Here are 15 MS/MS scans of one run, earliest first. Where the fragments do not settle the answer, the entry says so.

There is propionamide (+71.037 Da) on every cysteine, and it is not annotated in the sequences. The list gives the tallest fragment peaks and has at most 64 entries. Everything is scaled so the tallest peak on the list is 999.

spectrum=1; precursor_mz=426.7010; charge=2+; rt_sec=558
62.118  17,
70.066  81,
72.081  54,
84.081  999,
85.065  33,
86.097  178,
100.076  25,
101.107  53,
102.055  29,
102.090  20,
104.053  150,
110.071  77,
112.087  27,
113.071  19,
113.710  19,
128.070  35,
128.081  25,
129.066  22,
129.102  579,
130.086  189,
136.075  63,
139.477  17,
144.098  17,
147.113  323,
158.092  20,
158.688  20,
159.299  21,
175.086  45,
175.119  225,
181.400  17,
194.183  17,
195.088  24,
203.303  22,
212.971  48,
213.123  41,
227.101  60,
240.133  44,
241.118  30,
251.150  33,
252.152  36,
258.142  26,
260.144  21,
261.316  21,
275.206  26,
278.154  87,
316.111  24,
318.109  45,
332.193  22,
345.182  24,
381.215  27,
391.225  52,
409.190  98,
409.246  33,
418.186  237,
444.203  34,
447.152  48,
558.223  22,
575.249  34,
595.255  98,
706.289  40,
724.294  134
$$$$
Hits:
1. KEADMMK | 0.99
Monoisotopic mass: 851.3881 Da
Bond coverage: 5 of 6
Protein: N(G),N(G)-dimethylarginine dimethylaminohydrolase 1 (DDAH1, P56965)
Order not fixed by the main ion series: A3-D4
What each peak is: 84.081 imm K-NH3, 101.107 a1, 102.055 imm E, 104.053 imm M, 129.102 y1-H2O, 130.086 y1-NH3, 147.113 y1, 240.133 b2-H2O, 241.118 b2-NH3, 258.142 b2, 260.144 y2-H2O, 278.154 y2, 316.111 int(EAD), 318.109 int(ADM), 409.190 y3, 418.186 p-NH3^2, 444.203 b4, 447.152 int(EADM), 558.223 b5-NH3, 575.249 b5, 595.255 y5, 706.289 b6, 724.294 y6

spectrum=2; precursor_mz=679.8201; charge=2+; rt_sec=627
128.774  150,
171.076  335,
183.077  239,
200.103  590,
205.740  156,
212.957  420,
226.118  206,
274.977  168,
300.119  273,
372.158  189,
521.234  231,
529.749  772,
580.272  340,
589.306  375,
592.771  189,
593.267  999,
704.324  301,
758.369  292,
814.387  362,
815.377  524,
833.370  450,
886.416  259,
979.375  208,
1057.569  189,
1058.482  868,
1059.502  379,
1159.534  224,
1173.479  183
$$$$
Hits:
1. AQTPQEDGGTQAR | 0.90
Monoisotopic mass: 1357.6222 Da
Bond coverage: 5 of 12
Protein: E3 ubiquitin-protein ligase TRIM56 (TRIM56, E1BD59)
Order not fixed by the main ion series: A1-Q2, P4-Q5, G8-R13
What each peak is: 183.077 b2-NH3, 200.103 b2, 226.118 int(PQ), 521.234 y10-NH3^2, 529.749 y10^2, 580.272 y11^2, 589.306 y6, 704.324 y7, 815.377 y8-H2O, 833.370 y8, 1058.482 y10, 1159.534 y11

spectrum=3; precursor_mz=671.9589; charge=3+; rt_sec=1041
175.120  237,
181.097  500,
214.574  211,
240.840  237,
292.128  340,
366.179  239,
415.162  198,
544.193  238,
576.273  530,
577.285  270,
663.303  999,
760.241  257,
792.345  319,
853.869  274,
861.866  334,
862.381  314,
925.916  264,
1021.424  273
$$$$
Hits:
1. YQDTEKEVDNESGESQR | 0.90
Monoisotopic mass: 2012.8559 Da
Bond coverage: 7 of 16
Protein: Apoptosis and caspase activation inhibitor (AVEN, A0A3Q1NA18)
Order not fixed by the main ion series: D3-V8, D9-N10, G13-Q16
What each peak is: 175.120 y1, 292.128 b2, 576.273 y5, 663.303 y6, 792.345 y7, 861.866 y15^2, 925.916 y16^2, 1021.424 y9

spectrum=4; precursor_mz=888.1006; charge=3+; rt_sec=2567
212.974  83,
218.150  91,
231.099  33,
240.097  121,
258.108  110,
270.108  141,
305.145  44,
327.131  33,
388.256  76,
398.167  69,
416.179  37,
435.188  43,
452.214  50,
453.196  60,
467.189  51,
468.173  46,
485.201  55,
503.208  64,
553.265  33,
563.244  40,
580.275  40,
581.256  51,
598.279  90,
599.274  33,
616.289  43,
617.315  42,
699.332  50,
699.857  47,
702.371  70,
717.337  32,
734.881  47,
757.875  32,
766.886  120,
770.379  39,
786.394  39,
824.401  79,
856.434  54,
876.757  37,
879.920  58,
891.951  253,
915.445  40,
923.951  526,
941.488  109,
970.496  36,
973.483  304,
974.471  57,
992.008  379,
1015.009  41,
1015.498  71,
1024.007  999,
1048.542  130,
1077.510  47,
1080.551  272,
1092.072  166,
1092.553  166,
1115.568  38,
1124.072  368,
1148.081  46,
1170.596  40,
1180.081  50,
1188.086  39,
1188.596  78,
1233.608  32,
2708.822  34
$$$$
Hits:
1. GTEQSITVAQDEGIRPNTTM(ox)EGLAK | 0.99
Monoisotopic mass: 2661.2916 Da
Bond coverage: 13 of 24
Protein: Acetyl-CoA acyltransferase 1 (ACAA1, Q3ZC41)
Order not fixed by the main ion series: G1-E3, A9-Q10, G13-I14, P16-E21, G22-L23, A24-K25
What each peak is: 218.150 y2, 231.099 int(TE), 240.097 int(EQ-H2O), 258.108 int(EQ), 270.108 b3-H2O, 388.256 y4, 398.167 b4-H2O, 416.179 b4, 485.201 b5-H2O, 503.208 b5, 598.279 b6-H2O, 599.274 b6-NH3, 616.289 b6, 617.315 y11^2, 699.332 b7-H2O, 702.371 y13^2, 717.337 b7, 757.875 y14-H2O^2, 766.886 y14^2, 824.401 y15^2, 879.920 y16-NH3^2, 891.951 y17-CH4SO^2, 915.445 y17-NH3^2, 923.951 y17^2, 941.488 y18-CH4SO^2, 973.483 y18^2, 992.008 y19-CH4SO^2, 1015.009 y19-H2O^2, 1015.498 b10, 1024.007 y19^2, 1077.510 y10, 1080.551 y20^2, 1092.072 y21-CH4SO^2, 1115.568 y21-NH3^2, 1124.072 y21^2, 1188.086 y22^2, 1188.596 y22^2 isotope, 1233.608 y11

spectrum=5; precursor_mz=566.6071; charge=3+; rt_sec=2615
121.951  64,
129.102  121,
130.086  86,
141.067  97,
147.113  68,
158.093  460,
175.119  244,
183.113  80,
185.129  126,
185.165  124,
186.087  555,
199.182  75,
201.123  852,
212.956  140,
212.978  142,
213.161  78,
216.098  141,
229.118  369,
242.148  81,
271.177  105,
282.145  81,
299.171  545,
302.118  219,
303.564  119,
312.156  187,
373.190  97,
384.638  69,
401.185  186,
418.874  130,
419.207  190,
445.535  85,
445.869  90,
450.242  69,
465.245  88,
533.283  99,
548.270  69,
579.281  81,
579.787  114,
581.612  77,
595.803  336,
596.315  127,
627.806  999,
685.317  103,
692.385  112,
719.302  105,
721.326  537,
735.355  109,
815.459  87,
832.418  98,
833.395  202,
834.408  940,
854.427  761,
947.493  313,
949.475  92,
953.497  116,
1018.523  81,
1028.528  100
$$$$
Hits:
1. DLTNPGM(ox)VPSHGFGPR | 0.99
Monoisotopic mass: 1696.7991 Da
Bond coverage: 8 of 15
Protein: G protein-coupled receptor 137B (GPR137B, F1MW09)
Order not fixed by the main ion series: D1-L2, T3-N4, G6-M7, P9-H11, G12-F13, G14-P15
What each peak is: 158.093 y1-NH3, 175.119 y1, 201.123 a2, 229.118 b2, 302.118 int(PGM(ox)), 312.156 b3-H2O, 401.185 int(PGM(ox)V), 419.207 y8-NH3^2, 533.283 y5, 579.281 y11^2, 579.787 y11^2 isotope, 595.803 y12-CH4SO^2, 627.806 y12^2, 685.317 b13^2, 735.355 y14^2, 854.427 y8, 953.497 y9

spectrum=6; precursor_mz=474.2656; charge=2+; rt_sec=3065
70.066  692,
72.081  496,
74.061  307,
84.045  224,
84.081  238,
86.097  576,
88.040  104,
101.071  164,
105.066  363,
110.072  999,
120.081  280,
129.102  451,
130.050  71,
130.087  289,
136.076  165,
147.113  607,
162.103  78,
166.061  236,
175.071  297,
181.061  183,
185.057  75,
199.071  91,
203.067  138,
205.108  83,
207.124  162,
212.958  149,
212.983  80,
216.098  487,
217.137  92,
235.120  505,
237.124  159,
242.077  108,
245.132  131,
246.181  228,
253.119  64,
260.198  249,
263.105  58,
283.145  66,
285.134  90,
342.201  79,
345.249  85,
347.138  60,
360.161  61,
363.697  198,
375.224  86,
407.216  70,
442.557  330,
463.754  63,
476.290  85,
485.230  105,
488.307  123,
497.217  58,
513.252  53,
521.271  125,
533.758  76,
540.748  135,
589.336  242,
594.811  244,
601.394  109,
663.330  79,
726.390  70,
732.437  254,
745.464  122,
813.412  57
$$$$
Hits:
1. SQMILDLK | 0.99
Monoisotopic mass: 946.5158 Da
Bond coverage: 6 of 7
Protein: 4a-hydroxytetrahydrobiopterin dehydratase (TXNDC15, A0AAA9TYR8)
Order not fixed by the main ion series: S1-Q2
What each peak is: 84.045 imm Q-NH3, 84.081 imm K-NH3, 86.097 imm L/I, 88.040 imm D, 101.071 imm Q, 129.102 y1-H2O, 130.087 y1-NH3, 147.113 y1, 199.071 b2-NH3, 216.098 b2, 260.198 y2, 342.201 int(ILD), 347.138 b3, 375.224 y3, 488.307 y4, 601.394 y5, 732.437 y6

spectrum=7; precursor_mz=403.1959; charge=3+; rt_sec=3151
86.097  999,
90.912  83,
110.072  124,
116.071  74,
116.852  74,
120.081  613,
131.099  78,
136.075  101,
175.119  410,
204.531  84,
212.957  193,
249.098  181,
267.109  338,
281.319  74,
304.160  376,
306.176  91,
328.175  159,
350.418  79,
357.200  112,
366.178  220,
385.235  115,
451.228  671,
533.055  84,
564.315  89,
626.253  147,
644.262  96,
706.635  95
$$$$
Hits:
1. EHVYDLFER | 0.99
Monoisotopic mass: 1206.5669 Da
Bond coverage: 6 of 8
Protein: Spliceosome associated factor 3, U4/U6 recycling protein (SART3, A0ABI0NTJ2)
Order not fixed by the main ion series: E1-H2, Y4-D5
What each peak is: 86.097 imm L/I, 110.072 imm H, 120.081 imm F, 136.075 imm Y, 175.119 y1, 249.098 b2-H2O, 267.109 b2, 304.160 y2, 366.178 b3, 451.228 y3, 564.315 y4, 626.253 b5-H2O, 644.262 b5

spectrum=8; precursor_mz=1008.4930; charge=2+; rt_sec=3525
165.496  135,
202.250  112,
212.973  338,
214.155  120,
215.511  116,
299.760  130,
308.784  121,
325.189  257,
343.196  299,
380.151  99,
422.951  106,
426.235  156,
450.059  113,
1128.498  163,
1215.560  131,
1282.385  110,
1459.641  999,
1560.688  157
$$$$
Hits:
1. ITQLTPFSGYAGGMSQTEK | 0.60
What each peak is: 325.189 b3-H2O, 343.196 b3, 1128.498 y11, 1459.641 y14, 1560.688 y15

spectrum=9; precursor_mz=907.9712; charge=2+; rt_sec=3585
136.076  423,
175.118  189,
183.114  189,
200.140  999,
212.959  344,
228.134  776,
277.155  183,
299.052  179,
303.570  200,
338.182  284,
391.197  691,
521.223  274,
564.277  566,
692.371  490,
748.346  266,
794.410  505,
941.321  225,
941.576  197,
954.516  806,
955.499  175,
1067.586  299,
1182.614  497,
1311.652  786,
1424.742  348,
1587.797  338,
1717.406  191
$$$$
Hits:
1. NIYLEDIYVKPEYR | 0.99
Monoisotopic mass: 1813.9251 Da
Bond coverage: 9 of 13
Protein: Thialysine N-epsilon-acetyltransferase (SAT2, Q7PCJ8)
Order not fixed by the main ion series: N1-I2, I7-V9, P11-E12
What each peak is: 136.076 imm Y, 175.118 y1, 200.140 a2, 228.134 b2, 277.155 int(IY), 338.182 y2, 391.197 b3, 521.223 int(YLED), 564.277 y4, 692.371 y5, 748.346 b6, 794.410 y12^2, 1067.586 y8, 1182.614 y9, 1311.652 y10, 1424.742 y11, 1587.797 y12

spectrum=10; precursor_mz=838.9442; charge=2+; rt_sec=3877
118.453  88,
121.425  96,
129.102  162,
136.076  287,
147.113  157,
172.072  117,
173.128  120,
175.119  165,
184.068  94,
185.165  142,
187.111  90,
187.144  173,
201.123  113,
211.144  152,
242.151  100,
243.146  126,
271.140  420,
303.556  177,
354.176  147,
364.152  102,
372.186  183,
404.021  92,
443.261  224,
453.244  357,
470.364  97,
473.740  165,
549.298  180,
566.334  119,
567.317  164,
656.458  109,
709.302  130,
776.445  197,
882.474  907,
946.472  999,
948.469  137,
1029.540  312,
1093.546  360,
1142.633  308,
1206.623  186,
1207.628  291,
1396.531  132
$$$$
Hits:
1. SINGVLFPGGSVNLM(ox)R | 0.90
Monoisotopic mass: 1675.8716 Da
Bond coverage: 7 of 15
Protein: Gamma-glutamyl hydrolase (GGH, A7YWG4)
Order not fixed by the main ion series: S1-I2, N3-G4, P8-S11, V12-M15
What each peak is: 173.128 a2, 175.119 y1, 201.123 b2, 271.140 int(NGV), 354.176 b4-H2O, 372.186 b4, 453.244 b5-H2O, 473.740 y9^2, 567.317 b6-NH3, 882.474 y9-CH4SO, 946.472 y9, 1029.540 b11, 1093.546 y10, 1142.633 y11-CH4SO, 1206.623 y11

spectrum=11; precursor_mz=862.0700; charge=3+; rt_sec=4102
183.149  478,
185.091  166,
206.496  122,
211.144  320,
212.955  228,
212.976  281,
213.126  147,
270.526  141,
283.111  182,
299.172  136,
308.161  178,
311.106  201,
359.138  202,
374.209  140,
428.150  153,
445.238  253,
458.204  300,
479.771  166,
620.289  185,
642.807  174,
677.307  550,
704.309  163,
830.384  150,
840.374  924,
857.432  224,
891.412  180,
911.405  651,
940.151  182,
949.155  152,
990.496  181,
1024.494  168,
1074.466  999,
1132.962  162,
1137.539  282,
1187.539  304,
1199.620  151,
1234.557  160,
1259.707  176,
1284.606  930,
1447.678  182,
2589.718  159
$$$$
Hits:
1. SAMSVQSSLVM(ox)YPIYAYGSEEQK | 0.90
Monoisotopic mass: 2583.1873 Da
Bond coverage: 10 of 22
Protein: Glutaryl-CoA dehydrogenase, mitochondrial (GCDH, Q2KHZ9)
Order not fixed by the main ion series: S1-L9, S19-K23
What each peak is: 183.149 int(PI-CO), 211.144 int(PI), 283.111 int(M(ox)Y-CO), 311.106 int(M(ox)Y), 359.138 b4-H2O, 374.209 int(YPI), 458.204 b5-H2O, 620.289 y5, 642.807 y11^2, 677.307 y6, 840.374 y7, 891.412 b9, 911.405 y8, 990.496 b10, 1074.466 y9, 1137.539 b11, 1187.539 y10, 1284.606 y11, 1447.678 y12

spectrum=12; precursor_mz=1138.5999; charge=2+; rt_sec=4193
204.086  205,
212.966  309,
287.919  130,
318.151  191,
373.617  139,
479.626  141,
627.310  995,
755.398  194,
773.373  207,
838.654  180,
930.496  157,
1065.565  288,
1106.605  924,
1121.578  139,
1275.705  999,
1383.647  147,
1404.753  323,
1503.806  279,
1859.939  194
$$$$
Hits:
1. M(ox)GLVDQLVEPLGPGVKPPEER | 0.90
Monoisotopic mass: 2275.1882 Da
Bond coverage: 8 of 20
Order not fixed by the main ion series: M1-L3, D5-L7, P10-L11, G12-V15, P17-R21
What each peak is: 318.151 b3, 627.310 y5, 755.398 y6, 773.373 b7, 930.496 y17^2, 1065.565 y10, 1106.605 p-CH4SO^2, 1275.705 y12, 1404.753 y13, 1503.806 y14

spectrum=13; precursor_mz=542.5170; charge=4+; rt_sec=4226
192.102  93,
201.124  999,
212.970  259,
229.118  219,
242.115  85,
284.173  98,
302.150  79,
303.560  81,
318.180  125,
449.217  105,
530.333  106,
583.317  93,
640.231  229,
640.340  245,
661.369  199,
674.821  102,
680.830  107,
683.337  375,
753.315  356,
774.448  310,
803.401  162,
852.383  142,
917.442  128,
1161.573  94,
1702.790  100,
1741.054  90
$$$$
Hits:
1. DITGTLSNPGFFNYGVEAHK | 0.90
Monoisotopic mass: 2166.0382 Da
Bond coverage: 7 of 19
Protein: Ribosyldihydronicotinamide dehydrogenase [quinone] (NQO2, Q3SZT2)
Order not fixed by the main ion series: D1-I2, T3-N8, P9-F12, V16-A18, H19-K20
What each peak is: 201.124 a2, 229.118 b2, 284.173 y2, 302.150 int(PGF), 449.217 int(PGFF), 583.317 y5, 640.340 y6, 674.821 y12-NH3^2, 683.337 y12^2, 803.401 y7, 917.442 y8
Another precursor seems to contribute: DHADSNIVIMLVGNK/3 at m/z 542.62, with 640.231 b6, 661.369 y6, 753.315 b7, 774.448 y7, 852.383 b8

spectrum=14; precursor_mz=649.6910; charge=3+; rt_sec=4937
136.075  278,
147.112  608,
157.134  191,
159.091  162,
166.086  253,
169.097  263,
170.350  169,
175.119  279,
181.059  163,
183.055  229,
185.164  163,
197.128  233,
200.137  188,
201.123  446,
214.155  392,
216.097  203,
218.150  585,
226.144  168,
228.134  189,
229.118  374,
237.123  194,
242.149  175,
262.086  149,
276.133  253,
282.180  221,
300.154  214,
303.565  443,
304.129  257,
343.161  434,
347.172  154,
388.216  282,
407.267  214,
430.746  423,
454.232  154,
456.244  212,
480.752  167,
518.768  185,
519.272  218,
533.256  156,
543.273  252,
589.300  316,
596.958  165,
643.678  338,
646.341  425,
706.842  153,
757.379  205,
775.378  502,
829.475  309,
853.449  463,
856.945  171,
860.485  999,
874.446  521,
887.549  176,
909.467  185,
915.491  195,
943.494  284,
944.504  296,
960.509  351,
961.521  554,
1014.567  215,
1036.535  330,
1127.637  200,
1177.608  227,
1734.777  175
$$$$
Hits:
1. GGLDLAFQLATPNEIFIK | 0.90
Monoisotopic mass: 1946.0513 Da
Bond coverage: 7 of 17
Protein: Ufm1-specific protease 2 (UFSP2, E1BK69)
Order not fixed by the main ion series: G1-L3, A6-L9, A10-T11, P12-I15, F16-I17
What each peak is: 147.112 y1, 200.137 a3, 228.134 b3, 300.154 int(DLA), 343.161 b4, 347.172 int(AFQ), 407.267 y3, 430.746 y7^2, 454.232 int(PNEI), 456.244 b5, 860.485 y7, 915.491 b9, 944.504 y8-NH3, 1014.567 y9-H2O, 1127.637 y10-H2O

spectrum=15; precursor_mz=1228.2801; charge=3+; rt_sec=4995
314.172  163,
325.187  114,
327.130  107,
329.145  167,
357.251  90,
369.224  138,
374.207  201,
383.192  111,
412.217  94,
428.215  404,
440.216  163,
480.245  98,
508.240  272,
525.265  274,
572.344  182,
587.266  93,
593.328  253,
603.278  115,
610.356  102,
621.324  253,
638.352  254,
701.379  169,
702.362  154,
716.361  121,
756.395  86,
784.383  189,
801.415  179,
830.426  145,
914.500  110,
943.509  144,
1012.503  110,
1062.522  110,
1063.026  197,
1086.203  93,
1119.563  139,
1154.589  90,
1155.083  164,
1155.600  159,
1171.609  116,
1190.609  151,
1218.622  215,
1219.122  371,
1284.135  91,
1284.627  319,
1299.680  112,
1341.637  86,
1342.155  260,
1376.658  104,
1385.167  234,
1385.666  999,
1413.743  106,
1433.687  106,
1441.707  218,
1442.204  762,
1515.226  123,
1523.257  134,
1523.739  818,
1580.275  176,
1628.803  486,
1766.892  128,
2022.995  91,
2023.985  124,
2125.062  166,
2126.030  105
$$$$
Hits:
1. VVDNPIYLSDMGAALTGAESHELQEVLEETNIPK | 0.99
Monoisotopic mass: 3681.8084 Da
Bond coverage: 19 of 33
Protein: Lon protease homolog, mitochondrial (LONP1, Q59HJ6)
Order not fixed by the main ion series: V1-D3, G12-A13, A14-L15, G17-L23, E25-V26, T30-N31, I32-K34
What each peak is: 314.172 b3, 325.187 int(NPI), 327.130 int(DNP), 329.145 int(VDN), 357.251 y3, 374.207 int(PIY), 428.215 b4, 440.216 int(DNPI), 508.240 b5-NH3, 525.265 b5, 572.344 y5, 610.356 a6, 621.324 b6-NH3, 638.352 b6, 701.379 y6, 784.383 b7-NH3, 801.415 b7, 830.426 y7, 914.500 b8, 943.509 y8, 1062.522 y19^2, 1063.026 y19^2 isotope, 1154.589 y21^2, 1155.083 y21^2 isotope, 1171.609 y10, 1218.622 y23^2, 1219.122 y23^2 isotope, 1284.135 y24^2, 1299.680 y11, 1341.637 y25^2, 1376.658 y26-NH3^2, 1385.167 y26^2, 1441.707 y27^2, 1523.257 y28^2, 2022.995 y18, 2023.985 y18 isotope

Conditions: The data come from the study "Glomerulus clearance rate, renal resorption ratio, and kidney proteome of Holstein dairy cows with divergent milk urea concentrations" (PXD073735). Taxon: Bos taurus. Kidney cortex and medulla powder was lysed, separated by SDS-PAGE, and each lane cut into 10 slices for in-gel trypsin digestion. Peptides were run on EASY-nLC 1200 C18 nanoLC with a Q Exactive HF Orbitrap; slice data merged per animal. Digestion of the proteins employed trypsin. For these measurements the instrument was Q Exactive HF.